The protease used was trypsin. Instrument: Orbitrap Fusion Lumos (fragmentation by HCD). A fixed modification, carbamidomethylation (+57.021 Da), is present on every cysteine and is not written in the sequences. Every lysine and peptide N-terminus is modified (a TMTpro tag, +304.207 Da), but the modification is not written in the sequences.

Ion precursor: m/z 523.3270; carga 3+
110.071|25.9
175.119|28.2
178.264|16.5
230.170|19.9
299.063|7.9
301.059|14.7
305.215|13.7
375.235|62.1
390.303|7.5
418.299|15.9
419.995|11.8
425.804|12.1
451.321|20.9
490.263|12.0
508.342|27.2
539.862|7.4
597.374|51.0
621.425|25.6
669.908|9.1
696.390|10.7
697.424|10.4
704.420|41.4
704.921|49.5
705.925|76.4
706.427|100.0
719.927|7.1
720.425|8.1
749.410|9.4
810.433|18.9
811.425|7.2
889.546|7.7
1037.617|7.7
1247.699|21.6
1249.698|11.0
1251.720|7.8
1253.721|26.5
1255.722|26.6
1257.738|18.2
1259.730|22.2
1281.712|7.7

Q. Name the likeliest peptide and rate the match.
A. IKVEDLSR
Assignment confidence: 99%

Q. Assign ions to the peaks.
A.
375.235 y(3)
597.374 b(5)++
175.119 y(1)
418.299 b(1)
305.215 whole tag
425.804 b(2)++
490.263 y(4)
390.303 a(1)
539.862 b(4)++

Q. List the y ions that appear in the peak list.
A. y1, y3 and y4.

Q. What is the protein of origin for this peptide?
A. rRNA methyltransferase 3, mitochondrial (Mrm3, Q5ND52), residues 406 to 413.